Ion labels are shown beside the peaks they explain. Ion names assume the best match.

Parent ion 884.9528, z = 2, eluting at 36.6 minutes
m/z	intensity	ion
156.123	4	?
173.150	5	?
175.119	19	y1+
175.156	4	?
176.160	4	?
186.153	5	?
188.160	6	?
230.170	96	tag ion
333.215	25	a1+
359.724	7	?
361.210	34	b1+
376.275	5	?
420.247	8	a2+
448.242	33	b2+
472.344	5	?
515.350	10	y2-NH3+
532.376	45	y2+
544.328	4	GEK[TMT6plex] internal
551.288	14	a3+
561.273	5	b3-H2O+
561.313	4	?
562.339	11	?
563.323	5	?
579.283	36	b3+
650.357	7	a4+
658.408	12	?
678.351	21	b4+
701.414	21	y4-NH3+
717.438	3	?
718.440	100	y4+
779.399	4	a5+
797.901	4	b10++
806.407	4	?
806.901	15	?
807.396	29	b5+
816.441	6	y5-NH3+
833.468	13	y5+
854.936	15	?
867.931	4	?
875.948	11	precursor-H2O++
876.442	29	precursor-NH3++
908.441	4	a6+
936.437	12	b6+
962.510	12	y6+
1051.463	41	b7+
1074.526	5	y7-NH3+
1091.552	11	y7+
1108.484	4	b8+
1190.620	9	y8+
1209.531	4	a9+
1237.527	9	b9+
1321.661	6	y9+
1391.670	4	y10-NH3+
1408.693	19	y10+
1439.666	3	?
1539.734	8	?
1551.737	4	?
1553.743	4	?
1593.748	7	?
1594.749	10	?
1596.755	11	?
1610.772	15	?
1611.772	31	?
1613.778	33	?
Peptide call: [TMT6plex]-MSMVEEDGEK[TMT6plex]R
Confidence: 0.99
Could also be: none
PTMs: a TMT 6/10/11-plex tag on the N-terminus and a TMT 6/10/11-plex tag on K10
Calculated monoisotopic mass: 1767.8901 Da
Share of listed intensity explained: 75%
Backbone bonds with an ion: 10 of 10
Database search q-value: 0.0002
From protein: Glycogen phosphorylase (Glyp, Q9XTL9)
Location: 429-439
Organism: Drosophila melanogaster
Observed mass: 1767.891 Da

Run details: Origin (species): Drosophila melanogaster. Sample conditions: run type: fraction series; strain: w1118; material: thorax (skeletal muscle), male; mixed conditions: age 1 week and 8 weeks; fraction: 9. Protease used: trypsin. Recorded with HCD fragmentation (instrument: Orbitrap Fusion).